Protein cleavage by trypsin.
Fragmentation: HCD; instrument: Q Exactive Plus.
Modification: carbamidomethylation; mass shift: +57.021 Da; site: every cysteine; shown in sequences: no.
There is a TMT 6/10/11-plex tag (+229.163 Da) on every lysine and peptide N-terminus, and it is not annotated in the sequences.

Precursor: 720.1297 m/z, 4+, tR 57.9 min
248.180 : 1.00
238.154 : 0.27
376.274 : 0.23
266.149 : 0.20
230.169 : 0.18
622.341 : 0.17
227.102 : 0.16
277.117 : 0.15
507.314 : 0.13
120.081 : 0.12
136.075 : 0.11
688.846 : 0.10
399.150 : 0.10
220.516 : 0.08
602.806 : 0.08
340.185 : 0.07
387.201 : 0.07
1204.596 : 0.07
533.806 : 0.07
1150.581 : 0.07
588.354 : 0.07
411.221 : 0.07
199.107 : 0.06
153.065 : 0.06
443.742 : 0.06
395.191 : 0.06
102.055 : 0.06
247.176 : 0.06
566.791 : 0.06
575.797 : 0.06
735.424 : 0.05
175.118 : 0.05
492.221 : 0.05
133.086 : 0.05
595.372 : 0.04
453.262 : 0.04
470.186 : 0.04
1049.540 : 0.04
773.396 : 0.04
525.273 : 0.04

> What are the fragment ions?
376.274: y1; 507.314: y2; 622.341: y3; 735.424: y4; 1204.596: y9; 602.806: y9²⁺; 773.396: b4; 387.201: b4²⁺; 443.742: b5²⁺; 1049.540: b6; 525.273: b6²⁺; 1150.581: b7; 575.797: b7²⁺; 688.846: b9²⁺; 566.791: b7-H2O²⁺; 340.185: PEI internal; 399.150: PEGD internal; 411.221: PEIA internal; 470.186: PEGDA internal; 102.055: imm. E; 120.081: imm. F; 136.075: imm. Y; 230.169: whole tag

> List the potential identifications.
HFQMIYTPEIALPEGDALDMK - confident